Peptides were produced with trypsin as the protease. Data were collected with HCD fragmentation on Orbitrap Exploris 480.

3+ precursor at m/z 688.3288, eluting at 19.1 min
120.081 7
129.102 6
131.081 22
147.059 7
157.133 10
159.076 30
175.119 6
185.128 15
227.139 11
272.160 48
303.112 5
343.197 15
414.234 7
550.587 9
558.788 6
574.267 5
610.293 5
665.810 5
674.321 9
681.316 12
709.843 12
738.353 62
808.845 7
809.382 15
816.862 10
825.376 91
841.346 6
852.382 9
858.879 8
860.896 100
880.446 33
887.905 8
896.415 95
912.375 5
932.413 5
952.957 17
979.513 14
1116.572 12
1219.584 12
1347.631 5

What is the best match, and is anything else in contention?
1) SALAAC[Propionamide]GAQCHVAKNNFMR [probable, 90%]

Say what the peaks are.
imm F 120.081
a2 131.081
AL-CO internal 157.133
b2 159.076
y1 175.119
AL internal 185.128
b3 272.160
AC[Propionamide]G internal 303.112
b4 343.197
b5 414.234
y9^2 558.788
y10^2 610.293
y11-NH3^2 665.810
y11^2 674.321
y5 681.316
y12^2 709.843
y13^2 738.353
y14-NH3^2 816.862
y14^2 825.376
y15-NH3^2 852.382
y15^2 860.896
y7 880.446
y16-NH3^2 887.905
y16^2 896.415
y17^2 952.957
y8 979.513
y9 1116.572
y10 1219.584
y11 1347.631